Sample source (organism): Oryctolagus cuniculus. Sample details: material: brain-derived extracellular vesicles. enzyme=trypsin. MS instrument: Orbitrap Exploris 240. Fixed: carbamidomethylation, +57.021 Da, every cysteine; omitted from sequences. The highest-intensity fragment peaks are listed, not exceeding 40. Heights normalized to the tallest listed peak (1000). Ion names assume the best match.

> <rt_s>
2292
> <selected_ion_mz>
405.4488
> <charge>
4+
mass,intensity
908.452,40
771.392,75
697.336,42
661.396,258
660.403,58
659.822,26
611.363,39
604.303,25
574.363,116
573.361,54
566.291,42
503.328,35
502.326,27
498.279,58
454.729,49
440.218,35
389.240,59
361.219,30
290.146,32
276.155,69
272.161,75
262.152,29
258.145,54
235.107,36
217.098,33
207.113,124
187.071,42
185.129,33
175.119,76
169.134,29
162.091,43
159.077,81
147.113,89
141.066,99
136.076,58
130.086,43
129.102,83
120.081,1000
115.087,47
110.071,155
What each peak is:
y1: 175.12
y2: 262.15
y3: 361.22
y4: 498.28
y5: 611.36
y6: 771.39
y7: 908.45
y7^2: 454.73
y10^2: 604.30
b2: 187.07
y11-NH3^2: 659.82
a2: 159.08
immonium H: 110.07
Peptide candidates:
1. ADPQDALHCLHVSR, confident, 99%
Mods: only the fixed ones | Precursor mass error: -1.3 ppm | Backbone bonds with an ion: 9 of 13 | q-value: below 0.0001 | Protein's organism: Oryctolagus cuniculus | Residues whose order the peaks leave open: A1-D2, P3-Q4, D5-L7